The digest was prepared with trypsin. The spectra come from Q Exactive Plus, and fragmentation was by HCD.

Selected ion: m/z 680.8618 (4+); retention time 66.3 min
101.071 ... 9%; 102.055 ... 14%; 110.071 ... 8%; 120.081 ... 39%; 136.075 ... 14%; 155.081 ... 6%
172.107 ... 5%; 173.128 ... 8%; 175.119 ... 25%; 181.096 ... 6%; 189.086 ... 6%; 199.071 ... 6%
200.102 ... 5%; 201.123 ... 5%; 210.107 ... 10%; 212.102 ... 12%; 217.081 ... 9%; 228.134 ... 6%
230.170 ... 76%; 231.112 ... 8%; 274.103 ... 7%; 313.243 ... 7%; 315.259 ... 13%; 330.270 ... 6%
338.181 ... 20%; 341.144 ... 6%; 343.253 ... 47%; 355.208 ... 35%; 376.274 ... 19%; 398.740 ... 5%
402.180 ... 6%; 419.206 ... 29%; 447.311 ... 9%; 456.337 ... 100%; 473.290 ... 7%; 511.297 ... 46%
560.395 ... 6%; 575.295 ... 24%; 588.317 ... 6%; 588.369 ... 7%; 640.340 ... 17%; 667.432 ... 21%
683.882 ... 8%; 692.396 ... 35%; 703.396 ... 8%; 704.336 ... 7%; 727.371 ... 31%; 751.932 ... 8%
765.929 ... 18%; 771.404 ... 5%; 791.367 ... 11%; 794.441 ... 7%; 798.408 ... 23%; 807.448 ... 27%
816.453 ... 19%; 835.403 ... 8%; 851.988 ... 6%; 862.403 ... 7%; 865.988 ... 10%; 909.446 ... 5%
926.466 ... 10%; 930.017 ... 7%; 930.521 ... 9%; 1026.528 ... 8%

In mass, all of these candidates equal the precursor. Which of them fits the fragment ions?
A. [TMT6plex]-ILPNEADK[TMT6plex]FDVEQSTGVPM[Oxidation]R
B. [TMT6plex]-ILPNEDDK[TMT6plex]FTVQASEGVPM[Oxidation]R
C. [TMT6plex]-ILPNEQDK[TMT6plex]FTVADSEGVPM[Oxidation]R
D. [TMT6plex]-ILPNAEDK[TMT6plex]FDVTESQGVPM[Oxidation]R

B
The b and y ion matches total 7 for A, 16 for B, 9 for C and 7 for D.

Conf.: firm
Fragment assignments:
imm(Q)	101.071
imm(E)	102.055
imm(F)	120.081
internal QA-CO	172.107
internal TV-CO	173.128
y1	175.119
internal SE-CO	189.086
internal SE-H2O	199.071
internal QA	200.102
internal TV	201.123
y3²⁺	210.107
internal PN	212.102
internal SE	217.081
internal VQ	228.134
tag ion	230.170
internal SEG	274.103
a1	315.259
internal PNE	341.144
b1	343.253
y3-CH4SO	355.208
y3-NH3	402.180
y3	419.206
b2	456.337
internal DK[TMT6plex]	473.290
y5-CH4SO	511.297
y5	575.295
internal DDK[TMT6plex]	588.317
y6-CH4SO	640.340
b4	667.432
b8-NH3²⁺	683.882
b8²⁺	692.396
y6	704.336
y7-CH4SO	727.371
b9²⁺	765.929
y7	791.367
y8-CH4SO	798.408
b10-H2O²⁺	807.448
b10²⁺	816.453
y8	862.403
b11²⁺	865.988
y9-CH4SO	926.466
b12²⁺	930.017
b12²⁺ isotope	930.521
b7	1026.528